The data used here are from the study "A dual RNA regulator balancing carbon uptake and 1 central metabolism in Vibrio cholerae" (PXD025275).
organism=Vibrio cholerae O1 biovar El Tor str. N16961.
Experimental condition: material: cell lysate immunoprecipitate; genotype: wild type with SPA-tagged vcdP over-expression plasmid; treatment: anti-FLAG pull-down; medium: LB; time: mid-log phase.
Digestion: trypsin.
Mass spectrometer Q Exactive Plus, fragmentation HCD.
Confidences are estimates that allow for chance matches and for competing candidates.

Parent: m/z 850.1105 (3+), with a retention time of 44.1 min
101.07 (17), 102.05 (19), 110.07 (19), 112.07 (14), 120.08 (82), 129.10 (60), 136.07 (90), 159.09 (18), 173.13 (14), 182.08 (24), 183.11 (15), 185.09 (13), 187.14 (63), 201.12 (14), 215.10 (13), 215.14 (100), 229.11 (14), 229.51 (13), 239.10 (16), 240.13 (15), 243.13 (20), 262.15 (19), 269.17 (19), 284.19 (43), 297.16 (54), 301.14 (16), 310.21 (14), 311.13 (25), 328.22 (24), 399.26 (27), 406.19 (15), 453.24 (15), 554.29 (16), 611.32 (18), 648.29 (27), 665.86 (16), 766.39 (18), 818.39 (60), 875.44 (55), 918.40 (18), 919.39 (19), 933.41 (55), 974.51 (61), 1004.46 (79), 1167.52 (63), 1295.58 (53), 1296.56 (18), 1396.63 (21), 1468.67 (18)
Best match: TLIALAVSAAAVATGAYADGINQSGDK - 0.90
Modifications: none; Chemical formula: C110H182N30O39; Theoretical neutral mass: 2547.3180 Da; Error: -3.3 ppm; Intensity explained: 51%; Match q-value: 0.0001; From protein: Outer membrane protein U (ompU, P0C6Q6); Protein's organism: Vibrio cholerae
Fragment matches: 406.19 [y4], 648.29 [y6], 818.39 [y8], 933.41 [y9], 1004.46 [y10], 1167.52 [y11], 1295.58 [y13], 1396.63 [y14], 215.14 [b2], 328.22 [b3], 399.26 [b4], 129.10 [y1-H2O], 301.14 [y3-H2O], 310.21 [b3-H2O], 187.14 [a2], 101.07 [Imm-Q], 136.07 [Imm-Y]